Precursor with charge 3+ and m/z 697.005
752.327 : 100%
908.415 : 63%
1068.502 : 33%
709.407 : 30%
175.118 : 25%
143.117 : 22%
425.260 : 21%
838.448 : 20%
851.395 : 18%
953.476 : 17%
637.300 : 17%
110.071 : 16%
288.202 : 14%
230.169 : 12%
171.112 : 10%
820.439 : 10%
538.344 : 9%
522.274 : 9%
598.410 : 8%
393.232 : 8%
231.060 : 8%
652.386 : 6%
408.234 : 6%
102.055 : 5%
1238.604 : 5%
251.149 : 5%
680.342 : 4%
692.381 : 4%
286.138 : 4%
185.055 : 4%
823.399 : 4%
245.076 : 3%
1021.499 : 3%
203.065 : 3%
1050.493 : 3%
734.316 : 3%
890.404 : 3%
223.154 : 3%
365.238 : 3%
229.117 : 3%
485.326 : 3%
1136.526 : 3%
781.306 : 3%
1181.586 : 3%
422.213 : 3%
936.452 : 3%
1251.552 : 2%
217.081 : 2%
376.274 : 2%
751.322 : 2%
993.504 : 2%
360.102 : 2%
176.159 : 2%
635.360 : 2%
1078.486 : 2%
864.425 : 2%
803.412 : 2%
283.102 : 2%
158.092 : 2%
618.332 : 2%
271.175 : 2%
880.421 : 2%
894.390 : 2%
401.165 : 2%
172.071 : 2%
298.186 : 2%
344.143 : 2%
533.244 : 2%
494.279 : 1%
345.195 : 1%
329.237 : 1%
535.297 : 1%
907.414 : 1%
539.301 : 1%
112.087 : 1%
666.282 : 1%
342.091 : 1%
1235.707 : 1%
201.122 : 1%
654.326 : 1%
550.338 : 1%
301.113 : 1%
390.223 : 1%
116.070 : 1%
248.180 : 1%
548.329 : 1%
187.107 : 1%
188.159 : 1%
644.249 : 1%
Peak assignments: 175.118 [y1] | 288.202 [y2] | 425.260 [y3] | 538.344 [y4] | 652.386 [y5] | 709.407 [y6] | 838.448 [y7] | 953.476 [y8] | 1068.502 [y9] | 1181.586 [y10] | 1238.604 [y11] | 393.232 [b1] | 522.274 [b2] | 637.300 [b3] | 752.327 [b4] | 851.395 [b5] | 908.415 [b6] | 1021.499 [b7] | 1136.526 [b8] | 1251.552 [b9] | 158.092 [y1-NH3] | 271.175 [y2-NH3] | 408.234 [y3-NH3] | 635.360 [y5-NH3] | 692.381 [y6-NH3] | 820.439 [y7-H2O] | 936.452 [y8-NH3] | 1050.493 [y9-H2O] | 734.316 [b4-H2O] | 890.404 [b6-H2O] | 365.238 [a1] | 494.279 [a2] | 823.399 [a5] | 880.421 [a6] | 993.504 [a7] | 143.117 [GI-CO internal] | 171.112 [GI internal] | 172.071 [GN internal] | 201.122 [ID-CO internal] | 203.065 [DD-CO internal] | 217.081 [ED-CO internal] | 223.154 [LH-CO internal] | 229.117 [ID internal] | 231.060 [DD internal] | 245.076 [ED internal] | 251.149 [LH internal] | 283.102 [EGN-H2O internal] | 286.138 [GID internal] | 301.113 [EGN internal] | 342.091 [EDD-H2O internal] | 344.143 [IDD internal] | 360.102 [EDD internal] | 401.165 [GIDD internal] | 422.213 [GNLH internal] | 102.055 [imm E] | 110.071 [imm H] | 112.087 [imm R-NH3] | 230.169 [cleaved tag]
First choice: (tmt)-YEDDVGIDDEGNLHIR
Confidence in the match: 0.99
Modifications: a TMT 6/10/11-plex tag on the N-terminus; Elemental formula: C86[13C]4H138N23[15N]O33; Matched intensity: 91%; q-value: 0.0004; Source protein: protein-tyrosine-phosphatase (NEMVEDRAFT_v1g205787, A7S2I3); Measured neutral mass: 2087.993 Da

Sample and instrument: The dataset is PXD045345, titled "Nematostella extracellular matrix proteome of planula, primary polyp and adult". The sample was obtained from Nematostella vectensis. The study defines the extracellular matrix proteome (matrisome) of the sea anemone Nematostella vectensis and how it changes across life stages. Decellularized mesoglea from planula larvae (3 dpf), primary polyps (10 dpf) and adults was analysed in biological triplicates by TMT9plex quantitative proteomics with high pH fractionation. Recorded for this sample: material: decellularized mesoglea (extracellular matrix). Digestion was done with trypsin. MS instrument: Q Exactive.